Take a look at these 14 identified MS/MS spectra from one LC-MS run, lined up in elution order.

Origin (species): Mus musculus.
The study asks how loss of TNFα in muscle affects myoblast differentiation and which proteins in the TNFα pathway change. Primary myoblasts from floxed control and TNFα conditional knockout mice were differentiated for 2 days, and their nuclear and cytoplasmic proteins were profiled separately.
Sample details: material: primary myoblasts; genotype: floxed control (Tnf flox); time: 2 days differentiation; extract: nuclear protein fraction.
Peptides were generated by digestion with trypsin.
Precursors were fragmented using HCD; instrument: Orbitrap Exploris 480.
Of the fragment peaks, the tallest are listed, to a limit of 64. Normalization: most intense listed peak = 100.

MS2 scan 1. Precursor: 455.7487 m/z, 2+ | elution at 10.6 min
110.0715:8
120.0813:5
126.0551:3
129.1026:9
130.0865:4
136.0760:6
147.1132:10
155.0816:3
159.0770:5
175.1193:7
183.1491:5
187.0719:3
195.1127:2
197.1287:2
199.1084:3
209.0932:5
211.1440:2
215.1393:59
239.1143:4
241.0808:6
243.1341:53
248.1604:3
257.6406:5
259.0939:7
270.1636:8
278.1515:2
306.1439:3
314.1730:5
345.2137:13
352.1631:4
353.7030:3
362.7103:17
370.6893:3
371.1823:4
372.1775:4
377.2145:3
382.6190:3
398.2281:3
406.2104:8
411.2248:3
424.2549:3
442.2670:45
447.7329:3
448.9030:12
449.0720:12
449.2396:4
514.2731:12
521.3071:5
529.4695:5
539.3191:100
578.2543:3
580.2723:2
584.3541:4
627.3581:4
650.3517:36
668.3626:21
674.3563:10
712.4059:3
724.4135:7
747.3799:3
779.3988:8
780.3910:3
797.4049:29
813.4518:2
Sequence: IEEPPPTK
Match confidence: 99%
Alternative assignments: -
Annotated peaks: 129.1026 = y1-H2O, 130.0865 = y1-NH3, 147.1132 = y1, 195.1127 = int(PP), 199.1084 = int(PT), 215.1393 = a2, 241.0808 = int(EE-H2O), 243.1341 = b2, 248.1604 = y2, 259.0939 = int(EE), 270.1636 = y5²⁺, 345.2137 = y3, 372.1775 = b3, 424.2549 = y4-H2O, 442.2670 = y4, 521.3071 = y5-H2O, 539.3191 = y5, 650.3517 = y6-H2O, 668.3626 = y6, 779.3988 = y7-H2O, 797.4049 = y7

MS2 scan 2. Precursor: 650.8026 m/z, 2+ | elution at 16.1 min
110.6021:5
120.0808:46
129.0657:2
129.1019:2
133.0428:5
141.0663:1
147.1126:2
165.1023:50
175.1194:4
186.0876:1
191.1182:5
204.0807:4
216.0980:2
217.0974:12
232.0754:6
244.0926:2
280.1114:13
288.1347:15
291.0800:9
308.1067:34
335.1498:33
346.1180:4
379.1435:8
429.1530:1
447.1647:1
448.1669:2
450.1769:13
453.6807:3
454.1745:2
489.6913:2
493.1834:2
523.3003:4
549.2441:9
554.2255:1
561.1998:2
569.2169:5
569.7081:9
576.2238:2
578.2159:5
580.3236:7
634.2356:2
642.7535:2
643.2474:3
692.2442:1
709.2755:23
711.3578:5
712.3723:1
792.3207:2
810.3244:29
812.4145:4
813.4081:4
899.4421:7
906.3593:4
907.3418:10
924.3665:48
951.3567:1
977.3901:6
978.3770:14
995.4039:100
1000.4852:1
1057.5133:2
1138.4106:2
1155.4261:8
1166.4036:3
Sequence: GADGTSTMGPPGPR
Match confidence: 90%
Alternative assignments: -
Annotated peaks: 129.0657 = b2, 175.1194 = y1, 216.0980 = a3, 244.0926 = b3, 523.3003 = y5, 580.3236 = y6, 711.3578 = y7, 812.4145 = y8, 899.4421 = y9, 1000.4852 = y10, 1057.5133 = y11
Likely also present: FC(cam)ANTC(cam)VDC(cam)R (2+), giving 308.1067 = b2, 335.1498 = y2, 379.1435 = b3, 450.1769 = y3, 549.2441 = y4, 709.2755 = y5, 810.3244 = y6, 924.3665 = y7, 995.4039 = y8

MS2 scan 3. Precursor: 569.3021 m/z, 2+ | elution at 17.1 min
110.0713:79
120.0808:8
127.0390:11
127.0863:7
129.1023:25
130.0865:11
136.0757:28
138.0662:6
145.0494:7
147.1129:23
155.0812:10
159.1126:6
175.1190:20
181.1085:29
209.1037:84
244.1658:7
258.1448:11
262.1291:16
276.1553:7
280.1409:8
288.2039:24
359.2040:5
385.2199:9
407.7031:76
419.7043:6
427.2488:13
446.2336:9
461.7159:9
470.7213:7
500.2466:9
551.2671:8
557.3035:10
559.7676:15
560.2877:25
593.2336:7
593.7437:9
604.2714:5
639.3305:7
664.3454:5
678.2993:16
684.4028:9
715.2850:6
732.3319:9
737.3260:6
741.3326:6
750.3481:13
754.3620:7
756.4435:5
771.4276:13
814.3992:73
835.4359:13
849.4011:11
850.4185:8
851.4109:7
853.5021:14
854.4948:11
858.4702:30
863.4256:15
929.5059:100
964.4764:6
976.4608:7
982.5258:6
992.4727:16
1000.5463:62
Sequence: HAASSGPELLR
Match confidence: 90%
Alternative assignments: -
Annotated peaks: 110.0713 = imm(H), 127.0863 = int(GP-CO), 155.0812 = int(GP), 175.1190 = y1, 181.1085 = a2, 209.1037 = b2, 262.1291 = b3-H2O, 280.1409 = b3, 288.2039 = y2, 684.4028 = y6, 737.3260 = b8, 858.4702 = y8, 929.5059 = y9, 982.5258 = y10-H2O, 1000.5463 = y10

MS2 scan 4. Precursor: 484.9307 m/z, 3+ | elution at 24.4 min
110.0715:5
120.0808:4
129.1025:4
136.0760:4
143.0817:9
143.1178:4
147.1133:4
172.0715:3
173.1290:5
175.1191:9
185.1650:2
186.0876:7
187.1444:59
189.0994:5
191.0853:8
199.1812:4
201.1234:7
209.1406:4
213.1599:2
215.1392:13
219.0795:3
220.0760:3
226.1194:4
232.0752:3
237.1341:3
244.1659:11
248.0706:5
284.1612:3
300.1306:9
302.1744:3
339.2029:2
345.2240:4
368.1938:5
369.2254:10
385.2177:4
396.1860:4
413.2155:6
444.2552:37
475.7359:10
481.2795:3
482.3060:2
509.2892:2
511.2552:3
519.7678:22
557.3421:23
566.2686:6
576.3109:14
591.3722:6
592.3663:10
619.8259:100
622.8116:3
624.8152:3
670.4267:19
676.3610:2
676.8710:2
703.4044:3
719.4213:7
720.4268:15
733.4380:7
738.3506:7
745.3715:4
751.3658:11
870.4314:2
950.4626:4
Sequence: TLSLAPGQC(cam)RPPR
Match confidence: 99%
Alternative assignments: -
Annotated peaks: 173.1290 = int(LS-CO), 175.1191 = y1, 186.0876 = int(GQ), 187.1444 = a2, 201.1234 = int(LS), 215.1392 = b2, 226.1194 = int(APG), 284.1612 = b3-H2O, 302.1744 = b3, 339.2029 = int(LAPG), 369.2254 = y3, 475.7359 = y8-NH3²⁺, 511.2552 = y9-NH3²⁺, 519.7678 = y9²⁺, 576.3109 = y10²⁺, 619.8259 = y11²⁺, 870.4314 = y7, 950.4626 = y8-NH3

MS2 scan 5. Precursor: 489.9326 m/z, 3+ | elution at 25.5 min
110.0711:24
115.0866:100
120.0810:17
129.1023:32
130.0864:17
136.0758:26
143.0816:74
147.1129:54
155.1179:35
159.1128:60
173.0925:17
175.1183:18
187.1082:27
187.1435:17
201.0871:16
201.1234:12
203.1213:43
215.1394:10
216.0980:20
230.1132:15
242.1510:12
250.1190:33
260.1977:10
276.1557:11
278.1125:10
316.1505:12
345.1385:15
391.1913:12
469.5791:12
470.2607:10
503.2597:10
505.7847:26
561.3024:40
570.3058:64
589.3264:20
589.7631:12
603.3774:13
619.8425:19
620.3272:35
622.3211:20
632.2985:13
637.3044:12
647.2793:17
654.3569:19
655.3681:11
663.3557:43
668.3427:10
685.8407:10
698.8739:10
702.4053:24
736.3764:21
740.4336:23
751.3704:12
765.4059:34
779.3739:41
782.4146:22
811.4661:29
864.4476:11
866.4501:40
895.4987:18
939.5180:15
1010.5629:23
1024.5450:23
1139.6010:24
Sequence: AASVEAQAHTELLK
Match confidence: 99%
Alternative assignments: -
Annotated peaks: 110.0711 = imm(H), 115.0866 = a2, 129.1023 = y1-H2O, 130.0864 = y1-NH3, 143.0816 = b2, 147.1129 = y1, 159.1128 = int(SV-CO), 173.0925 = int(EA-CO), 187.1082 = int(SV), 187.1435 = y3²⁺, 201.0871 = int(EA), 230.1132 = b3, 260.1977 = y2, 316.1505 = int(SVE), 470.2607 = y8²⁺, 505.7847 = y9²⁺, 561.3024 = y10-H2O²⁺, 570.3058 = y10²⁺, 603.3774 = y5, 619.8425 = y11²⁺, 654.3569 = y12-H2O²⁺, 663.3557 = y12²⁺, 698.8739 = y13²⁺, 740.4336 = y6, 811.4661 = y7, 939.5180 = y8, 1010.5629 = y9, 1139.6010 = y10

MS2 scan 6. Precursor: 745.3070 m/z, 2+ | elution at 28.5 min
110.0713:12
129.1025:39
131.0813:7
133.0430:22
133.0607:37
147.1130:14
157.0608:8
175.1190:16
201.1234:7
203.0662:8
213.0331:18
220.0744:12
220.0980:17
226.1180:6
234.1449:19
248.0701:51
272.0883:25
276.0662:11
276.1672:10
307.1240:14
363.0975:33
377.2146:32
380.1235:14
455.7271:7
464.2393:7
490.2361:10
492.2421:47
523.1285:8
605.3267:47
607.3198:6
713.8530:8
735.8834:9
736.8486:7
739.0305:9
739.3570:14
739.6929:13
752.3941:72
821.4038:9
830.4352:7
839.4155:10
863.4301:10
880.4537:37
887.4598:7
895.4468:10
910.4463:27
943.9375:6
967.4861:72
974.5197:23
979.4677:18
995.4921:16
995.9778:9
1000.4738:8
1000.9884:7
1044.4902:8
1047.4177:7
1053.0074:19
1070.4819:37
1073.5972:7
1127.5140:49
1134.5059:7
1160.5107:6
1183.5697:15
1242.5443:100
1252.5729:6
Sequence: SC(cam)DC(cam)SQFLDTTR
Match confidence: 99%
Alternative assignments: -
Annotated peaks: 133.0430 = imm(C(cam)), 175.1190 = y1, 220.0744 = a2, 248.0701 = b2, 276.0662 = int(C(cam)D), 276.1672 = y2, 363.0975 = b3, 377.2146 = y3, 492.2421 = y4, 523.1285 = b4, 605.3267 = y5, 752.3941 = y6, 863.4301 = y7-NH3, 880.4537 = y7, 967.4861 = y8, 1127.5140 = y9, 1242.5443 = y10

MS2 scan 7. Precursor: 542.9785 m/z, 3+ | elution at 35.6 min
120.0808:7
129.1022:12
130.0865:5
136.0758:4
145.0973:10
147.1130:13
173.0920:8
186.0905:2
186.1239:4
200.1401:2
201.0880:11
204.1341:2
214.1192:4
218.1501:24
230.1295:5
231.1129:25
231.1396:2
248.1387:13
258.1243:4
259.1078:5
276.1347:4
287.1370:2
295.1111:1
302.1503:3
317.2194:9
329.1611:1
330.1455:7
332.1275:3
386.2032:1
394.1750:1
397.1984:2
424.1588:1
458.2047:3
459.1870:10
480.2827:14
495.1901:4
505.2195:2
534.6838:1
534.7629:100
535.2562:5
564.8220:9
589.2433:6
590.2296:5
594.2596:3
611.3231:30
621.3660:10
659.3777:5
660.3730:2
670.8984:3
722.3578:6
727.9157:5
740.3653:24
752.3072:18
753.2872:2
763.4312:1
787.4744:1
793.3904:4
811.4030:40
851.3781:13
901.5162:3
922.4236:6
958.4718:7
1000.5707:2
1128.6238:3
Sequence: TANVLGAVNKPLSSAGK
Match confidence: 99%
Alternative assignments: -
Annotated peaks: 129.1022 = y1-H2O, 130.0865 = y1-NH3, 145.0973 = a2, 147.1130 = y1, 173.0920 = b2, 186.1239 = y2-H2O, 204.1341 = y2, 287.1370 = b3, 386.2032 = b4, 564.8220 = y12²⁺, 621.3660 = y13²⁺, 659.3777 = y7, 670.8984 = y14²⁺, 727.9157 = y15²⁺, 763.4312 = y16²⁺, 787.4744 = y8, 901.5162 = y9, 1000.5707 = y10, 1128.6238 = y12
Likely also present: QFAEMYVAK (2+), giving 218.1501 = y2, 276.1347 = b2, 317.2194 = y3, 480.2827 = y4, 611.3231 = y5, 740.3653 = y6, 811.4030 = y7, 958.4718 = y8

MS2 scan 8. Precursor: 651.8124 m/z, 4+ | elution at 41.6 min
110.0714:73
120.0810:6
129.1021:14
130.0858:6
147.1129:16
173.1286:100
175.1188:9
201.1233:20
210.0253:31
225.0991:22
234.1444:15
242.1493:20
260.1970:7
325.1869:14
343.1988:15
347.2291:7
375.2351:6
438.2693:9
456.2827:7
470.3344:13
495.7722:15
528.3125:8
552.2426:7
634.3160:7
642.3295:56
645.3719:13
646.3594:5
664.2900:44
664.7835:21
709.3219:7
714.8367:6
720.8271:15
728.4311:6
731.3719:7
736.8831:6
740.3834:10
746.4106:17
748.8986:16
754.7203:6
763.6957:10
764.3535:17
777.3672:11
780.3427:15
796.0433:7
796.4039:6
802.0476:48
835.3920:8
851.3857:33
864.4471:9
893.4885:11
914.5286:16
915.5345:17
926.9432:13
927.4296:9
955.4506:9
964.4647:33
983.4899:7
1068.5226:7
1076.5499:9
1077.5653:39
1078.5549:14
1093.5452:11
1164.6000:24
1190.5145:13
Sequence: TVDGEHLHEDSGLHIIAAC(cam)NPYR
Match confidence: 90%
Alternative assignments: -
Annotated peaks: 110.0714 = imm(H), 173.1286 = a2, 175.1188 = y1, 201.1233 = b2, 709.3219 = y5, 763.6957 = y20³⁺, 764.3535 = b14²⁺, 780.3427 = y6, 802.0476 = y21³⁺, 851.3857 = y7, 926.9432 = y16²⁺, 964.4647 = y8, 983.4899 = y17²⁺, 1077.5653 = y9
Likely also present: IQTLPNQNQSQTQPLLK (3+), giving 147.1129 = y1, 242.1493 = b2, 260.1970 = y2, 343.1988 = b3, 456.2827 = b4, 470.3344 = y4, 914.5286 = y8

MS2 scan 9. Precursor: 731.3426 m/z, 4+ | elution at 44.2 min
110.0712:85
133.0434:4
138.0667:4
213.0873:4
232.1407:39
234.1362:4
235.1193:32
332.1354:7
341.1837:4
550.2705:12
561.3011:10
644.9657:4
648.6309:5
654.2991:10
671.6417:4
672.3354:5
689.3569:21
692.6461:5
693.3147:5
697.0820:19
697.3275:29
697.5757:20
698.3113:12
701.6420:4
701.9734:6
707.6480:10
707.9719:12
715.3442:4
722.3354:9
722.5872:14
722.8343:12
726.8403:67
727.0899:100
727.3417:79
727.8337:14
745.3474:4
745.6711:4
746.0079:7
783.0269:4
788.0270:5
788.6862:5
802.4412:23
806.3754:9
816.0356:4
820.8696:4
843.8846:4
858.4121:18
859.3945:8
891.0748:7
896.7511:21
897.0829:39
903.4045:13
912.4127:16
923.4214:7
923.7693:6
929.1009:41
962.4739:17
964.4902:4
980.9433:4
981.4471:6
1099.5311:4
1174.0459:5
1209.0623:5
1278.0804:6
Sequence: HPDGVASVSFREPEEADHC(cam)IQTLDGR
Match confidence: 90%
Alternative assignments: -
Annotated peaks: 110.0712 = imm(H), 133.0434 = imm(C(cam)), 213.0873 = int(PD), 232.1407 = y2, 235.1193 = b2, 332.1354 = b3-H2O, 550.2705 = y9²⁺, 561.3011 = y5, 654.2991 = b18³⁺, 672.3354 = y6-NH3, 689.3569 = y6, 697.0820 = y25⁴⁺, 697.3275 = y25⁴⁺ iso1, 697.5757 = y25⁴⁺ iso2, 707.6480 = b19³⁺, 726.8403 = parent-H2O⁴⁺, 727.0899 = parent-NH3⁴⁺, 727.3417 = parent-NH3⁴⁺ iso1, 745.3474 = b20³⁺, 788.0270 = b21³⁺, 802.4412 = y7, 806.3754 = y21³⁺, 820.8696 = y14²⁺, 858.4121 = y23³⁺, 859.3945 = b23³⁺, 896.7511 = y24³⁺, 897.0829 = y24³⁺ iso1, 903.4045 = b17-H2O²⁺, 912.4127 = b17²⁺, 929.1009 = y25³⁺, 962.4739 = y8, 980.9433 = b18²⁺, 981.4471 = b18²⁺ iso1, 1099.5311 = y9, 1209.0623 = y21²⁺

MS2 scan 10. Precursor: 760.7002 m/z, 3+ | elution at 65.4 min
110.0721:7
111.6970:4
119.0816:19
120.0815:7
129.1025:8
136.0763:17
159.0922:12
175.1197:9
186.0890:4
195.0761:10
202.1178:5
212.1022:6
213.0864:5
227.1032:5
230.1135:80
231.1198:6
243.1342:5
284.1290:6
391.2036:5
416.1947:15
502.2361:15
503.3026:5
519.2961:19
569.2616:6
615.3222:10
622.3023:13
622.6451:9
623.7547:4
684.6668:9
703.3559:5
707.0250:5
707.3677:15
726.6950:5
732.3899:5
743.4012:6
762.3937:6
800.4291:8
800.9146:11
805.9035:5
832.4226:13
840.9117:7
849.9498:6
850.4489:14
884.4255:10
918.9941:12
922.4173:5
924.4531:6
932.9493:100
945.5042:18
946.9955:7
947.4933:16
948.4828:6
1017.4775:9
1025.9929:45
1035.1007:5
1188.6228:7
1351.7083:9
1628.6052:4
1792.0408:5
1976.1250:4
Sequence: TQWPSAEEYDKLAEESGLAR
Match confidence: 99%
Alternative assignments: -
Annotated peaks: 136.0763 = imm(Y), 159.0922 = imm(W), 175.1197 = y1, 202.1178 = a2, 212.1022 = b2-H2O, 213.0864 = b2-NH3, 230.1135 = b2, 416.1947 = b3, 503.3026 = y5, 622.3023 = y17³⁺, 832.4226 = y8, 840.9117 = y15²⁺, 884.4255 = y16²⁺, 924.4531 = y17-NH3²⁺, 932.9493 = y17²⁺, 945.5042 = y9, 1017.4775 = y18-NH3²⁺, 1025.9929 = y18²⁺, 1188.6228 = y11, 1351.7083 = y12

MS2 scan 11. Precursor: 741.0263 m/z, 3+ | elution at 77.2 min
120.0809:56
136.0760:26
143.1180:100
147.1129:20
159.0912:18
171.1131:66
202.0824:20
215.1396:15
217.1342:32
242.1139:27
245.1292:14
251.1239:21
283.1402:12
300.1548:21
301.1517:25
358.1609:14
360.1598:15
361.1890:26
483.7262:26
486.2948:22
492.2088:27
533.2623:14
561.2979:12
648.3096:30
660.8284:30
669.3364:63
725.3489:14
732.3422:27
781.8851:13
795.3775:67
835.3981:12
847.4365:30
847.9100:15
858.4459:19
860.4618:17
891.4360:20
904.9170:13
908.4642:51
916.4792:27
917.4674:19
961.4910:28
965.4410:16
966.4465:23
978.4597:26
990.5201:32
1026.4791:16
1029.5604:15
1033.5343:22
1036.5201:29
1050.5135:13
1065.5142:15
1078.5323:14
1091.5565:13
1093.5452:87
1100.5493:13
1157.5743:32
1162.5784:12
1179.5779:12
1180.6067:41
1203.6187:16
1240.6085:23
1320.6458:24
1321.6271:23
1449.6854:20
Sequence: AVELDMLEYGNQFQDALHK
Match confidence: 99%
Alternative assignments: -
Annotated peaks: 120.0809 = imm(F), 136.0760 = imm(Y), 143.1180 = a2, 147.1129 = y1, 171.1131 = b2, 300.1548 = b3, 358.1609 = int(ELD), 360.1598 = int(LDM), 660.8284 = y11²⁺, 725.3489 = y12²⁺, 781.8851 = y13²⁺, 858.4459 = y7, 904.9170 = y15²⁺, 1100.5493 = y9, 1157.5743 = y10, 1320.6458 = y11, 1449.6854 = y12

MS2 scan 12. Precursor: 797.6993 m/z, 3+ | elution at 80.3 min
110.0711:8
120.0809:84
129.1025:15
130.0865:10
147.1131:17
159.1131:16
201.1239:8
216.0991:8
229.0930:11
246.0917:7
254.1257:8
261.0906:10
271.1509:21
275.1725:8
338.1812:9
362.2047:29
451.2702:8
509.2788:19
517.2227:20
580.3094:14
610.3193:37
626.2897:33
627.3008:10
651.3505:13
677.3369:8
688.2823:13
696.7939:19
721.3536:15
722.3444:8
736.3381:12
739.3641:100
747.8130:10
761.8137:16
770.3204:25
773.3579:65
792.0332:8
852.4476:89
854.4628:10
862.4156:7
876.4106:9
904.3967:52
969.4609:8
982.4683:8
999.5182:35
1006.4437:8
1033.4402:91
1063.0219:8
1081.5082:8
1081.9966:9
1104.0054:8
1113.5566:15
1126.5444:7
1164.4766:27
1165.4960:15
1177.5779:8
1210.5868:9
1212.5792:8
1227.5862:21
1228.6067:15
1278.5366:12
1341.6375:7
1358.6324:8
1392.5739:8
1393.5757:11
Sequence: NRPEEFMEMNNFIETFSQK
Match confidence: 99%
Alternative assignments: -
Annotated peaks: 120.0809 = imm(F), 129.1025 = y1-H2O, 130.0865 = y1-NH3, 147.1131 = y1, 216.0991 = int(SQ), 229.0930 = int(NN), 246.0917 = int(MN), 254.1257 = b2-NH3, 261.0906 = int(ME), 271.1509 = b2, 275.1725 = y2, 362.2047 = y3, 509.2788 = y4, 517.2227 = b8²⁺, 610.3193 = y5, 626.2897 = b5, 688.2823 = b11-NH3²⁺, 696.7939 = b11²⁺, 721.3536 = y6-H2O, 722.3444 = y6-NH3, 739.3641 = y6, 761.8137 = b12-NH3²⁺, 770.3204 = b12²⁺, 773.3579 = b6, 792.0332 = parent-NH3³⁺, 852.4476 = y7, 904.3967 = b7, 999.5182 = y8, 1006.4437 = b16-H2O²⁺, 1033.4402 = b8, 1113.5566 = y9, 1164.4766 = b9, 1210.5868 = y10-NH3, 1227.5862 = y10, 1278.5366 = b10, 1358.6324 = y11, 1392.5739 = b11, 1393.5757 = b11 iso1

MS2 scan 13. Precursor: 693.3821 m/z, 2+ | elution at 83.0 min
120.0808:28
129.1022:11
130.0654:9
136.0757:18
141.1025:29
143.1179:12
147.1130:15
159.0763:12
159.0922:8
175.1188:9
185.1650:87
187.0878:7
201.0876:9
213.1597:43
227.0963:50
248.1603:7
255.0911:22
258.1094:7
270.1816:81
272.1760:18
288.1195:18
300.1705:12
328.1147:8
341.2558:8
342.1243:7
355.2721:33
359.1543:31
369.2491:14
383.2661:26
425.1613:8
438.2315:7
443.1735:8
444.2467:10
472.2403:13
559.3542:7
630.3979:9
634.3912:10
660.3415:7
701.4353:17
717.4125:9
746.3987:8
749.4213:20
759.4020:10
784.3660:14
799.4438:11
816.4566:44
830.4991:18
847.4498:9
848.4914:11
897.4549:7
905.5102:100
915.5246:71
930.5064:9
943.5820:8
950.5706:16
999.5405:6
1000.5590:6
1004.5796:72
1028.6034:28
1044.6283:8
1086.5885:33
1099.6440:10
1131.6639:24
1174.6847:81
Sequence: LWSSLTLFGAYK
Match confidence: 90%
Alternative assignments: -
Annotated peaks: 120.0808 = imm(F), 129.1022 = y1-H2O, 136.0757 = imm(Y), 147.1130 = y1, 159.0922 = imm(W), 272.1760 = a2, 300.1705 = b2, 438.2315 = y4, 799.4438 = y7, 930.5064 = b8-H2O, 999.5405 = y9, 1086.5885 = y10
Likely also present: TGEAIVDAALSALR (2+), giving 159.0763 = b2, 175.1188 = y1, 288.1195 = b3, 359.1543 = b4, 472.2403 = b5, 559.3542 = y5, 630.3979 = y6, 701.4353 = y7, 816.4566 = y8, 915.5246 = y9, 1028.6034 = y10, 1099.6440 = y11

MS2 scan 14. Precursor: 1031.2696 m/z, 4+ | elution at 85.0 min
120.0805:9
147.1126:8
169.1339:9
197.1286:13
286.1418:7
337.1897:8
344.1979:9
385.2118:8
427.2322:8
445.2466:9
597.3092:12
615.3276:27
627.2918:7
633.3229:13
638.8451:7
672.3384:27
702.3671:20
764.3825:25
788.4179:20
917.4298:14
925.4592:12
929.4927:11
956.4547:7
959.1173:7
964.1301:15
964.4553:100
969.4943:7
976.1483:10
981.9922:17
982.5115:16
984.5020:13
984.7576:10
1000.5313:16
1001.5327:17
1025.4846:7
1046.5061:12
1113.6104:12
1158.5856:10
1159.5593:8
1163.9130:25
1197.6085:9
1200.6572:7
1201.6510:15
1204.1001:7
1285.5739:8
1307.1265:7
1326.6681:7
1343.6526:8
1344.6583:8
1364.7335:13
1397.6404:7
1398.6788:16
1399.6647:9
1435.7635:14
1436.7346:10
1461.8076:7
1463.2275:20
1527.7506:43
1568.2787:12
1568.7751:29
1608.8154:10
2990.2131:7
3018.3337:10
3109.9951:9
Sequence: STPVFTPGSLPIPSQPEFSHDIFIPSPSLEEPSDDVKK
Match confidence: 90%
Alternative assignments: -
Annotated peaks: 120.0805 = imm(F), 147.1126 = y1, 286.1418 = b3, 344.1979 = int(PVF), 385.2118 = b4, 445.2466 = int(TPVF), 633.3229 = b6, 672.3384 = y12²⁺, 764.3825 = y14²⁺, 788.4179 = y7, 969.4943 = b10-H2O, 1046.5061 = y9, 1159.5593 = b22-NH3²⁺, 1163.9130 = y32³⁺, 1197.6085 = y33³⁺, 1307.1265 = y23²⁺, 1326.6681 = y12-NH3, 1343.6526 = y12, 1344.6583 = y12 iso1, 1463.2275 = y26²⁺, 1527.7506 = y14, 1568.2787 = y28²⁺, 1568.7751 = y28²⁺ iso1